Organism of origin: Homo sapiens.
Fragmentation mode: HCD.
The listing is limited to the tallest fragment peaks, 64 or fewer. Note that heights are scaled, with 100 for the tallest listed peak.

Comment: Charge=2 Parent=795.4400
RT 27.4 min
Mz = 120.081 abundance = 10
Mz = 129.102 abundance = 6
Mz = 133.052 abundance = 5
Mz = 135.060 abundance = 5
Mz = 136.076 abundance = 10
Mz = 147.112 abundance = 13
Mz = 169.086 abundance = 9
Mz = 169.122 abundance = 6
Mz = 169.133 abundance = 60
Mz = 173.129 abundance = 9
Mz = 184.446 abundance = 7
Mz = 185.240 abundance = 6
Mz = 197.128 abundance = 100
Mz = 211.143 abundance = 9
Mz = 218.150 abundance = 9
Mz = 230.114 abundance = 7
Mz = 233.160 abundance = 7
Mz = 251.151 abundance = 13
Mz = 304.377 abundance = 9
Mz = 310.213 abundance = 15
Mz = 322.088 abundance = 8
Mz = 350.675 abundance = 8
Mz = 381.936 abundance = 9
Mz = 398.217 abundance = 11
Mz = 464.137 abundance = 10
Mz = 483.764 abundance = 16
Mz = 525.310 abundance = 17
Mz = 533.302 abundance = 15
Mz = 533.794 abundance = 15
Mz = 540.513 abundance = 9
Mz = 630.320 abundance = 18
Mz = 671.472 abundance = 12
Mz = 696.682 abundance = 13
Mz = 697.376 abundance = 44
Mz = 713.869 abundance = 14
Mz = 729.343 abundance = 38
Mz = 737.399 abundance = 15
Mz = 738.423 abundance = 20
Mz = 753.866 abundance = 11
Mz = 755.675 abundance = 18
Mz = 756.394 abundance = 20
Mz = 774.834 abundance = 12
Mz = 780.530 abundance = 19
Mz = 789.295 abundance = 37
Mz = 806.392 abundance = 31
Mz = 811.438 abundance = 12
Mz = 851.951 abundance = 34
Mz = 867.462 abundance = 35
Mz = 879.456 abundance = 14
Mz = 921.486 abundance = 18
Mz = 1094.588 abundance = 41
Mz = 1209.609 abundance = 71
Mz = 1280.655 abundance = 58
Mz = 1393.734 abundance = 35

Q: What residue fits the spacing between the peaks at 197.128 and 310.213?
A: For a gap of 113.085, the match is leucine or isoleucine (L/I), with residue mass 113.084.

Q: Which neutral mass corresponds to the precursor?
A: It is 1588.865 Da, since (m/z − 1.00728) × 2 gives that value.

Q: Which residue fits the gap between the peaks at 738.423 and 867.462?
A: Gap of 129.039 observed, consistent with residue mass 129.043 for glutamine (Q) with deamidation.

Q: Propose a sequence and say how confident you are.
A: PVIADGGIQ[+0.9840]NVGHIAK
Estimated probability: 0.98

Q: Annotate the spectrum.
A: y1-H2O 129.102, y1 147.112, a2 169.133, b2 197.128, y2 218.150, internal HI 251.151, b3 310.213, y5 525.310, b13++ 630.320, y14++ 697.376, b15-NH3++ 713.869, y7 738.423, y8 867.462, y11 1094.588, y12 1209.609, y13 1280.655, y14 1393.734

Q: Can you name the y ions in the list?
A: y1, y2, y5, y7, y8, y11, y12, y13 and y14.

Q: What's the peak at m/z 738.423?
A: Peak at m/z 738.423, assigned y7: the last 7 residues (NVGHIAK), charge 1+.

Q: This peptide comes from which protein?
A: Inosine-5'-monophosphate dehydrogenase 2 (IMPDH2, P12268), residues 360 to 375.